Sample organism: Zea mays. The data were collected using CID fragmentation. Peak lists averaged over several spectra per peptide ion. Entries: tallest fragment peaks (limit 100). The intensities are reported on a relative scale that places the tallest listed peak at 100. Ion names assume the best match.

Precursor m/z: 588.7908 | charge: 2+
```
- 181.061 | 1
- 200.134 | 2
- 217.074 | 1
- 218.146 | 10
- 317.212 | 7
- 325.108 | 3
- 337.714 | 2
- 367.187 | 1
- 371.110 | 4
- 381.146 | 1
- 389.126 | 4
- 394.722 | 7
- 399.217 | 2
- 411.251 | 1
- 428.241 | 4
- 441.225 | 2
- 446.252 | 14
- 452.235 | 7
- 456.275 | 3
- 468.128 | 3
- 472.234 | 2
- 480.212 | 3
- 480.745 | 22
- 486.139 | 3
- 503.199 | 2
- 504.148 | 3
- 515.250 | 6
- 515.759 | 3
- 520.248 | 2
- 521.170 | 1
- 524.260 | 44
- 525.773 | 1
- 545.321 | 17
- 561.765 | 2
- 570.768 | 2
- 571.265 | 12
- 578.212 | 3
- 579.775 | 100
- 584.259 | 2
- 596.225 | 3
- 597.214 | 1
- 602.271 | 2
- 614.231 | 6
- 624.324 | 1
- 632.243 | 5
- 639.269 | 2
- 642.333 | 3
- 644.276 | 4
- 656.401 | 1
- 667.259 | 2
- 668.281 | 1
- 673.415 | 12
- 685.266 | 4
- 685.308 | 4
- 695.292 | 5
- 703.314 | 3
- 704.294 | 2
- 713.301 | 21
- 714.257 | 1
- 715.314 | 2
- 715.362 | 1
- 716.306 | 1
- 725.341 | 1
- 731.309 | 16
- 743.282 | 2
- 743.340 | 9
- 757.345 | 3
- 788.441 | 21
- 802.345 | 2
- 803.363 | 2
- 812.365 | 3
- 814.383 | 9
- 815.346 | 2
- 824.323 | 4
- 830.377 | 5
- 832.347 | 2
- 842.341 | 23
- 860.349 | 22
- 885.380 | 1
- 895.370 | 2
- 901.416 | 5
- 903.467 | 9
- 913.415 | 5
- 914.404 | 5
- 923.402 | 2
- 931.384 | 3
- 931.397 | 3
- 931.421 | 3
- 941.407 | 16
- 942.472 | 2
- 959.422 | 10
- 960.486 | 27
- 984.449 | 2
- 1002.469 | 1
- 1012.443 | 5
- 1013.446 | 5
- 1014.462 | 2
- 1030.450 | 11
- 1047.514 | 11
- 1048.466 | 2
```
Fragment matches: 218.146 = y2 | 317.212 = y3 | 446.252 = y4 | 545.321 = y5 | 673.415 = y6 | 788.441 = y7 | 394.722 = y7++ | 903.467 = y8 | 452.235 = y8++ | 960.486 = y9 | 480.745 = y9++ | 1047.514 = y10 | 524.260 = y10++ | 217.074 = b2 | 389.126 = b4 | 504.148 = b5 | 632.243 = b6 | 731.309 = b7 | 860.349 = b8 | 959.422 = b9 | 480.212 = b9++ | 1030.450 = b10 | 200.134 = y2-H2O | 428.241 = y4-H2O | 942.472 = y9-H2O | 472.234 = y9-NH3++ | 515.250 = y10-H2O++ | 371.110 = b4-H2O | 486.139 = b5-H2O | 614.231 = b6-H2O | 713.301 = b7-H2O | 842.341 = b8-H2O | 941.407 = b9-H2O | 1012.443 = b10-H2O | 703.314 = a7 | 832.347 = a8 | 931.421 = a9 | 1002.469 = a10 | 579.775 = prec-H2O++ | 399.217 = int VEVA | 456.275 = int KVEV | 515.759 = y10-H2O++ iso1 | 1013.446 = b10-H2O iso1 | 1014.462 = b10-H2O iso2
Putative peptide: ESGDDKVEVAK
Match confidence: almost certain, 99%
Monoisotopic mass: 1175.5670 Da; Share of listed intensity explained: 76%; Bond coverage: 10 of 10; Order not shown by the fragments: none